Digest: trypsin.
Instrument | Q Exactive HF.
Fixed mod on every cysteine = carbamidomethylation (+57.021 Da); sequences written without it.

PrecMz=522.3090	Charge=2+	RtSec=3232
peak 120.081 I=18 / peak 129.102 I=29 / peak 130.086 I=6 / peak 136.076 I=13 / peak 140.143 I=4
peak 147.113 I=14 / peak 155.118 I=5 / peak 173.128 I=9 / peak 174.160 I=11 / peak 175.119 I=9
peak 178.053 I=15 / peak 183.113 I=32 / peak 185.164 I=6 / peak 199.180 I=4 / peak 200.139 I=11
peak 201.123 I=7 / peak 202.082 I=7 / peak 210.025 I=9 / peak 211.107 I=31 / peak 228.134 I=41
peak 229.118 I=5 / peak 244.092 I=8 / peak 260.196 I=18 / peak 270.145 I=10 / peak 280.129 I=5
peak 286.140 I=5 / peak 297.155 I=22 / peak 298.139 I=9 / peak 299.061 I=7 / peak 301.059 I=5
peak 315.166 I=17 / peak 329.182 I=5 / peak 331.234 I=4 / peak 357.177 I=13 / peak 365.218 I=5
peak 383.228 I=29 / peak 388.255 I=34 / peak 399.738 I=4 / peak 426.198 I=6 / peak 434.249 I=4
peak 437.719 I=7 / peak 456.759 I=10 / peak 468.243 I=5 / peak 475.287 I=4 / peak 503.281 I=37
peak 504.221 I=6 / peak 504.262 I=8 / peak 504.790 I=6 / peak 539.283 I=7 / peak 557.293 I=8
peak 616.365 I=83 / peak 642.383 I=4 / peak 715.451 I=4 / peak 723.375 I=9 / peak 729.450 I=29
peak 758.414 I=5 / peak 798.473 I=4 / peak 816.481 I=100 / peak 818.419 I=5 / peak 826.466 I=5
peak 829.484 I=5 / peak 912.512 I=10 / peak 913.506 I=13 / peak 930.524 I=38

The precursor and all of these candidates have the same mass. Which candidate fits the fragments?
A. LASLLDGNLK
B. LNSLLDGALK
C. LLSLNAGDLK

B: LNSLLDGALK. The number of matched b and y ions is 3 for A, 11 for B and 4 for C.

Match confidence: 99%
Peak assignments:
ion	m/z
y1	147.113
y2	260.196
y3	331.234
y4	388.255
y5	503.281
y6	616.365
y7	729.450
y8	816.481
y9	930.524
b2	228.134
b3	315.166
y1-H2O	129.102
y1-NH3	130.086
y8-H2O	798.473
y8-H2O^2	399.738
y9-H2O	912.512
y9-NH3	913.506
y9-H2O^2	456.759
b2-NH3	211.107
b3-H2O	297.155
b3-NH3	298.139
a2	200.139
internal SL-CO	173.128
internal SL-H2O	183.113
internal SL	201.123
internal NS	202.082
internal LD	229.118
internal DGA	244.092
internal LDG	286.140
internal LDGA	357.177